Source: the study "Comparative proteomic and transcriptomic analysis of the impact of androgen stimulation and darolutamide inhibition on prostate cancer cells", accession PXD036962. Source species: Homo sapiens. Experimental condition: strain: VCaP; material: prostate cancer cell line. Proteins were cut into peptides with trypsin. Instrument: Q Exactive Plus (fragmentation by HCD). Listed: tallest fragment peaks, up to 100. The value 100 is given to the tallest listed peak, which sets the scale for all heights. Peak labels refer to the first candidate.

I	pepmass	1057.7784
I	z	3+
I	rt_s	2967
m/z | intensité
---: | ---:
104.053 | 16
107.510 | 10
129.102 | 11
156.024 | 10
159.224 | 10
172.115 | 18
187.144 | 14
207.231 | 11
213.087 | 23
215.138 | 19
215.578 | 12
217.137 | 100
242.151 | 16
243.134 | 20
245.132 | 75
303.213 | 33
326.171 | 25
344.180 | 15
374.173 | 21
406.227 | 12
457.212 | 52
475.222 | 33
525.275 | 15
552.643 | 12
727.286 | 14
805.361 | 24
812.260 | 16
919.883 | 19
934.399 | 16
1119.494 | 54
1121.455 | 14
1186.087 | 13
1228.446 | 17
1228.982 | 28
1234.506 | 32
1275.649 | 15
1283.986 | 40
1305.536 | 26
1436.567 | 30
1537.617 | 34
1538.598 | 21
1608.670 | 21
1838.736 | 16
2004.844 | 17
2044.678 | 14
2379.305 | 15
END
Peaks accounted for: {"303.213": "y2+ +RK", "805.361": "y6+", "934.399": "y7+ +E", "1119.494": "y10+ +GGA", "1234.506": "y11+ +D", "1305.536": "y12+ +A", "1436.567": "y13+ +M", "1537.617": "y14+ +T", "1608.670": "y15+ +A", "1838.736": "y17+ +TE", "919.883": "y17++", "245.132": "b2+ +ML", "374.173": "b3+ +E", "475.222": "b4+ +T", "129.102": "y1-H2O+", "1283.986": "y24-NH3++", "457.212": "b4-H2O+", "217.137": "a2+", "187.144": "internal TI-CO", "215.138": "internal TI", "243.134": "internal LE", "326.171": "internal LET-H2O", "344.180": "internal LET", "104.053": "M immonium"}
Proposed sequence: MLETIQASDDNDTEATMADGGAEEEEDRK (confidence 90%)
PTMs: none | Molecular formula: C124H199N35O58S2 | Theoretical neutral mass: 3170.3140 Da | Error: -0.2 ppm | Matched intensity: 69% | Residues whose order the peaks leave open: M1-L2, I5-D12, T13-E14, G20-A22, E24-D27, R28-K29